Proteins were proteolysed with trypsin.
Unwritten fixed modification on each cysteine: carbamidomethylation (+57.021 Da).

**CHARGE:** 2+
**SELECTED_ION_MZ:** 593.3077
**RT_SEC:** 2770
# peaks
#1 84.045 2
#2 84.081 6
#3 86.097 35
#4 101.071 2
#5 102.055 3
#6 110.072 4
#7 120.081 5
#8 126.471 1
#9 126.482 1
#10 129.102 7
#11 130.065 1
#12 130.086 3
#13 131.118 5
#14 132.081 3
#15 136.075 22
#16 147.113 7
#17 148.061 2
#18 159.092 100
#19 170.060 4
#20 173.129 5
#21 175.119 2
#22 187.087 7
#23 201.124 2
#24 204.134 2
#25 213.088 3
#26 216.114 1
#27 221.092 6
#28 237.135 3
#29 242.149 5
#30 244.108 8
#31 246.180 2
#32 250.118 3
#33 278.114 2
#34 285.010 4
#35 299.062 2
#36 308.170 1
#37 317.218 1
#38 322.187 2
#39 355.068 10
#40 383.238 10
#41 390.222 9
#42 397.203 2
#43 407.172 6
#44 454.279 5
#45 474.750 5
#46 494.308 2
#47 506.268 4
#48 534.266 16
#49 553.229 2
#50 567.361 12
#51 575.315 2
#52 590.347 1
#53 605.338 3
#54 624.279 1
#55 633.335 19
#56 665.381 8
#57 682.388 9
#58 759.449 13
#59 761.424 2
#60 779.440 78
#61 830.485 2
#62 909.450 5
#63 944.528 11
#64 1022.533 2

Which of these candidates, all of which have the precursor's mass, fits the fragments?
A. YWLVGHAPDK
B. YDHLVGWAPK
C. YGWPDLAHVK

C

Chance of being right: 99%
Peak assignments: y1 = 147.113 | y2 = 246.180 | y3 = 383.238 | y4 = 454.279 | y5 = 567.361 | y6 = 682.388 | y7 = 779.440 | y7++ = 390.222 | y9 = 1022.533 | b2 = 221.092 | b3 = 407.172 | y1-H2O = 129.102 | y1-NH3 = 130.086 | y7-H2O = 761.424 | y8-NH3++ = 474.750 | int. PD = 213.088 | int. GW-CO = 216.114 | int. HV = 237.135 | int. GW = 244.108 | int. AHV = 308.170 | int. LAH = 322.187 | int. PDLAH = 534.266 | int. PDLAHV = 633.335 | K-NH3 immonium = 84.081 | L/I immonium = 86.097 | H immonium = 110.072 | Y immonium = 136.075 | W immonium = 159.092